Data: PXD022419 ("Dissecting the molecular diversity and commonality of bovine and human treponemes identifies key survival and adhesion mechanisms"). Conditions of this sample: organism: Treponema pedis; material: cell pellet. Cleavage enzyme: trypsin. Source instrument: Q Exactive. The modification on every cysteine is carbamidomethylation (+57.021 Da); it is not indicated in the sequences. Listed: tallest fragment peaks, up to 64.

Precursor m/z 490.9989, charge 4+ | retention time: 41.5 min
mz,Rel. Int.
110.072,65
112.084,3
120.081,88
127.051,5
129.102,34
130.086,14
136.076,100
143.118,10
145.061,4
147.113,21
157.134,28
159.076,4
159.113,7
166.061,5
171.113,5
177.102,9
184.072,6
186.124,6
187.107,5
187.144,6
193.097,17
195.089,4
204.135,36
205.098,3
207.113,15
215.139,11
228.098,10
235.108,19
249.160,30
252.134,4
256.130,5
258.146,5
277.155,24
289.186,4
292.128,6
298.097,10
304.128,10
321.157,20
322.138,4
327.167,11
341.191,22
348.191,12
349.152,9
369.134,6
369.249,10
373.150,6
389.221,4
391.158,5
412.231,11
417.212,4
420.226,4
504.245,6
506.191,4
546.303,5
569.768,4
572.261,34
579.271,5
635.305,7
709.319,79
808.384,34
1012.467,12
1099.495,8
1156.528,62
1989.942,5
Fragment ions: imm(H) (110.072); imm(F) (120.081); internal GS-H2O (127.051); y1-H2O (129.102); y1-NH3 (130.086); imm(Y) (136.076); internal VA-CO (143.118); internal GS (145.061); y1 (147.113); internal AS (159.076); internal VA (171.113); internal GF-CO (177.102); y2-H2O (186.124); y2-NH3 (187.107); internal HG (195.089); y2 (204.135); internal GF (205.098); internal YA-CO (207.113); internal YA (235.108); a2 (249.160); internal SVA (258.146); b2 (277.155); internal SGF (292.128); internal HC (298.097); internal YAS-H2O (304.128); internal YAS (322.138); y3 (341.191); b3 (348.191); internal GSGF (349.152); internal HCA (369.134); y4 (412.231); b4-H2O (417.212); b5-H2O (504.245); internal HCAH (506.191); y11-H2O^2 (569.768); y5 (572.261); y12^2 (635.305); y6 (709.319); y7 (808.384); y9 (1012.467); y10 (1099.495); y11 (1156.528)
Candidate: IYASSVALGSGFVHCAHGK
Conf.: 0.99
Mods: only the fixed ones; Chemical formula: C87H133N25O25S; Monoisotopic mass: 1959.9625 Da; Intensity explained: 82%; Bonds covered: 13 of 18; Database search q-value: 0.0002; Protein match: Putative nickel insertion protein (TPE_0826, S5ZL69); Precursor neutral mass: 1959.966 Da; Stretches of unproven order: I1-Y2, S4-A7, G11-F12